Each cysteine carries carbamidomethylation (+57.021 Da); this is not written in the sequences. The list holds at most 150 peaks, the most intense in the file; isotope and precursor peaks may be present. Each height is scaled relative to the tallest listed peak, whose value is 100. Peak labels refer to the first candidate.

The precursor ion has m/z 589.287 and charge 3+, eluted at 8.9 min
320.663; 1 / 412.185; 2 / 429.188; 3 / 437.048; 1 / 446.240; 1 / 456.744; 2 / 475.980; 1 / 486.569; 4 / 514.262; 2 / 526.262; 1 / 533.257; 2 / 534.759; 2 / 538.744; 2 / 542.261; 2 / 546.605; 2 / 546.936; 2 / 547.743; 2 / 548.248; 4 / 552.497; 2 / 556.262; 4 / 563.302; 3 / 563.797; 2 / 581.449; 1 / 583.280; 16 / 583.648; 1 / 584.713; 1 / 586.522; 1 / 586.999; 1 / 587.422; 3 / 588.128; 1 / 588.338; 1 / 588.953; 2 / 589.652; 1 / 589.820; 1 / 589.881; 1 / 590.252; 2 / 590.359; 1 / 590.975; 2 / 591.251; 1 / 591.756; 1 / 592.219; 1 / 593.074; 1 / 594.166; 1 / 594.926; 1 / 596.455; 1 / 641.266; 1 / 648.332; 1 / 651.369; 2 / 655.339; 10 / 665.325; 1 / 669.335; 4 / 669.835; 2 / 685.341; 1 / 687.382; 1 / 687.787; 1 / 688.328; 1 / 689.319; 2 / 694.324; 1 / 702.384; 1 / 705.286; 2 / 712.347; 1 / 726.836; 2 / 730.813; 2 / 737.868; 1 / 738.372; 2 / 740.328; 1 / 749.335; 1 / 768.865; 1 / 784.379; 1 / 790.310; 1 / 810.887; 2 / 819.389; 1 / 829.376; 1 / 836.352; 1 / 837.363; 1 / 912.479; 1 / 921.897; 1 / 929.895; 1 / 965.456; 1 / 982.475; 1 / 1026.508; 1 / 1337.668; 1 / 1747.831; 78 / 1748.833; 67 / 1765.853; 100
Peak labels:
| m/z | ion |
|---|---|
| 655.34 | y6 |
| 784.38 | y7 |
| 912.48 | y8 |
| 456.74 | y8++ |
| 1026.51 | y9 |
| 563.30 | y10++ |
| 1337.67 | y12 |
| 669.34 | y12++ |
| 737.87 | y13++ |
| 819.39 | y14++ |
| 546.61 | y14+++ |
| 429.19 | b3 |
| 641.27 | b5 |
| 740.33 | b6 |
| 982.48 | b8 |
| 556.26 | b9++ |
| 810.89 | y14-NH3++ |
| 837.36 | b7-NH3 |
| 965.46 | b8-NH3 |
| 547.74 | b9-NH3++ |
| 688.33 | b12-H2O++ |
| 583.28 | precursor-H2O+++ |
| 1765.85 | precursor |
| 546.94 | y14+++ isotope |
| 669.84 | y12++ isotope |
Best hit: QYHPDVNKEPNAPEK
Chance of being right: 90%
Formula: C77H116N22O26 | Theoretical neutral mass: 1764.8431 Da | Explained intensity: 43% | Bonds covered: 8 of 14

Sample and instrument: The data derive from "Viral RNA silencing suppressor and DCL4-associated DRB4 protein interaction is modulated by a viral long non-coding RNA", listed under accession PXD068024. Sample organism: Nicotiana benthamiana. Agroinfiltrated leaves; biotin 200 µM for 6 h; RIPA lysis, desalting, streptavidin bead enrichment, on-bead trypsin digestion; nanoElute 2 with timsTOF Pro 2, DDA. Anti-Flag immunoprecipitation runs on Q Exactive Plus. Sample details: material: leaf; treatment: TurboID-EYFP-p14 (bait); extract: streptavidin enrichment of biotinylated proteins; dose: 200 µM biotin; time: 40 h post-infiltration plus 6 h biotin; method: timsTOF Pro 2, DDA. Proteolytic enzyme: trypsin.